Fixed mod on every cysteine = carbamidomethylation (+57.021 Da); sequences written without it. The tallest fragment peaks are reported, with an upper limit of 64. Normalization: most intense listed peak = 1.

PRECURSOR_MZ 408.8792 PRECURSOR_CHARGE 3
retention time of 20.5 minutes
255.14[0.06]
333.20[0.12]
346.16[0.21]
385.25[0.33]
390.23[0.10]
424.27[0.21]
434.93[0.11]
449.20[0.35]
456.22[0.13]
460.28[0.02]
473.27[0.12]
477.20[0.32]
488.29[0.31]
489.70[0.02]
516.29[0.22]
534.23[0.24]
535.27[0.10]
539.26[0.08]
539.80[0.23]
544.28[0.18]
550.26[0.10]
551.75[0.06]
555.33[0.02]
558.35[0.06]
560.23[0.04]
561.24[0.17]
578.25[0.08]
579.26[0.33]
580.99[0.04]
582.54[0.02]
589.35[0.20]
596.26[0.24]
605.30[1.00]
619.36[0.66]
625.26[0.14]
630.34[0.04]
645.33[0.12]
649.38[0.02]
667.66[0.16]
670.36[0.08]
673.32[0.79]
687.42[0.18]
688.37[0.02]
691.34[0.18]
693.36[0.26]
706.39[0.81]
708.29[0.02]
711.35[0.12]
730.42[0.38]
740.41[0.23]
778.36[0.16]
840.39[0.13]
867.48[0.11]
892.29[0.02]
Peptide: EEVHTLMIPR - 0.98
Modified residues: none
Chemical formula: C53H89N15O16S
Calculated mass: 1223.6332 Da
Error: -14.2 ppm
Matched intensity: 21%
Backbone bonds with an ion: 5 of 9
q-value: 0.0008
From protein: ubiquitinyl hydrolase 1 (PDIGIT_LOCUS2597, A0A9W4U475)
Organism: Periconia digitata
Neutral mass: 1223.616 Da
Order not fixed by the main ion series: E1-V3, I8-R10
Peak identities:
385.25	y3
477.20	b4-H2O
516.29	y4
539.80	y9-NH3++
578.25	b5-H2O
596.26	b5
691.34	b6-H2O
730.42	y6
840.39	b7
867.48	y7

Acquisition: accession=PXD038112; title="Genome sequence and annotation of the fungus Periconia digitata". Biological source: Periconia digitata. Sample conditions: strain: Y3 (CNCM I-4278); material: mycelium. Proteolysis was carried out with trypsin. Analysis was carried out on timsTOF Pro.